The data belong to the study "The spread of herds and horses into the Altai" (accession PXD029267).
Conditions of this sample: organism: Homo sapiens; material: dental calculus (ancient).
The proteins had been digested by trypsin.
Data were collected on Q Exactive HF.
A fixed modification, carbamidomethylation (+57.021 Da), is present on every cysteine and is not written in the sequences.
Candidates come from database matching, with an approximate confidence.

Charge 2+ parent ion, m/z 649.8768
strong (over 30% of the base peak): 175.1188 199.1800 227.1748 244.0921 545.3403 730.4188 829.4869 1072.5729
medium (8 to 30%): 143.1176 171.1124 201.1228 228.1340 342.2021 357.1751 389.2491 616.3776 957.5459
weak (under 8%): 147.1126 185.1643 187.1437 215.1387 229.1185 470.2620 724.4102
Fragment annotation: 175.1188 y1, 389.2491 y3, 545.3403 y5, 616.3776 y6, 730.4188 y7, 829.4869 y8, 957.5459 y9, 1072.5729 y10, 227.1748 b2, 342.2021 b3, 470.2620 b4, 199.1800 a2, 187.1437 internal LT-28, 201.1228 internal LD-28, 215.1387 internal LT, 228.1340 internal QV, 229.1185 internal LD, 244.0921 internal DQ, 357.1751 internal LDQ
Sequence: ILDQVNAGVLTR
Posterior probability: 99%
Runners-up: -
PTMs: none
Theoretical neutral mass: 1297.7354 Da
Error: +2.8 ppm
Explained intensity: 94%
Cleavages seen: 8 of 11
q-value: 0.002
Precursor neutral mass: 1297.739 Da